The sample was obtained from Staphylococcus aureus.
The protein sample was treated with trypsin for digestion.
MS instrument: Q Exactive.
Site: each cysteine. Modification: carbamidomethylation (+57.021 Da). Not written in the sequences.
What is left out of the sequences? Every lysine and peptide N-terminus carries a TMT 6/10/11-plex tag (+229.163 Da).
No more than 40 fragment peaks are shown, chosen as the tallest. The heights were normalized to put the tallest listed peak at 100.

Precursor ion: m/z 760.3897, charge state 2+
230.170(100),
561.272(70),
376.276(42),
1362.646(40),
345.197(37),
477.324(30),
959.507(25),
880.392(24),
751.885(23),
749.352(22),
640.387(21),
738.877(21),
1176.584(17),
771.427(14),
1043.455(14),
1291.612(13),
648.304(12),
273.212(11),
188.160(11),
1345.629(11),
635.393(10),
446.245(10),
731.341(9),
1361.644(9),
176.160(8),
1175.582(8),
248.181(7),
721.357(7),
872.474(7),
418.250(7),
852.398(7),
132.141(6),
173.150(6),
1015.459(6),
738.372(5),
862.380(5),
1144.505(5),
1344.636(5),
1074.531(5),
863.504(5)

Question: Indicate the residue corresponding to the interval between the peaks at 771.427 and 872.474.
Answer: That is a gap of 101.047, so it matches threonine (T) (residue mass 101.048).

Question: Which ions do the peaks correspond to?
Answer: 230.170 is tag ion | 345.197 is b1 | 376.276 is y1 | 418.250 is a2 | 446.245 is b2 | 477.324 is y2 | 561.272 is b3 | 640.387 is y3 | 648.304 is b4 | 721.357 is a5 | 731.341 is b5-H2O | 749.352 is b5 | 771.427 is y4 | 852.398 is a6 | 862.380 is b6-H2O | 872.474 is y5 | 880.392 is b6 | 959.507 is y6 | 1015.459 is a7 | 1043.455 is b7 | 1074.531 is y7 | 1144.505 is b8 | 1175.582 is y8

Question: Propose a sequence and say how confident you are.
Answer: DTDSTMYTK
Assignment confidence: firm

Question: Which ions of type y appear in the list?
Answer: y1, y2, y3, y4, y5, y6, y7 and y8.

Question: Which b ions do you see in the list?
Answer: b1, b2, b3, b4, b5, b6, b7 and b8.

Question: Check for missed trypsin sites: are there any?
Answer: Zero.

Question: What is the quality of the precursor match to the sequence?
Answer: Referenced to the computed m/z of 760.3894, the error is +0.5 ppm.